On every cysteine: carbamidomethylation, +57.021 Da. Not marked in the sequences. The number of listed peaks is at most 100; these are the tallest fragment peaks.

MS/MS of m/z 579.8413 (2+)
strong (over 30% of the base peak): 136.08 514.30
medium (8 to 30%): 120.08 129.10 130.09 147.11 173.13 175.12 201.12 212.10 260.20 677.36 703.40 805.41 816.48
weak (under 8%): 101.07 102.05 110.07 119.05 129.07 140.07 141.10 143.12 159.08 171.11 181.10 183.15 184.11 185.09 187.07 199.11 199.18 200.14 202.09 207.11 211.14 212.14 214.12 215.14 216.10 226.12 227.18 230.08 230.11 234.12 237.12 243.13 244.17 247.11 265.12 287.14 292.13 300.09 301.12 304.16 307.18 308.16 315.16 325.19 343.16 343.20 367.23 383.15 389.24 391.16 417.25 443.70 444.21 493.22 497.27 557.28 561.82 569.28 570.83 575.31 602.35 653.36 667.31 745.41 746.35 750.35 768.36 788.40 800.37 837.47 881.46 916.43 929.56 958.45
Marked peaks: 101.07: a1; 102.05: immonium E; 129.10: y1-H2O; 130.09: y1-NH3; 147.11: y1; 212.10: b2-H2O; 230.11: b2; 260.20: y2; 325.19: b3-H2O; 343.20: b3; 389.24: y3; 570.83: parent-H2O²⁺; 602.35: y5; 653.36: b6-H2O; 703.40: y6; 816.48: y7; 881.46: b8-H2O; 929.56: y8
Hits:
1. QTLITNVEIK (0.99)
Calculated mass: 1157.6656 Da
Precursor mass error: +2.1 ppm
Explained intensity: 21%
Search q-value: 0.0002
From protein: DUF2271 domain-containing protein (TPE_0711, S5ZKW7)
Neutral mass: 1157.668 Da
Order not shown by the fragments: Q1-T2, N6-V7

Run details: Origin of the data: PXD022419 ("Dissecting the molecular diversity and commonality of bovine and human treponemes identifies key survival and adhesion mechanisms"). Proteolysis was carried out with trypsin. Instrument of acquisition: Q Exactive.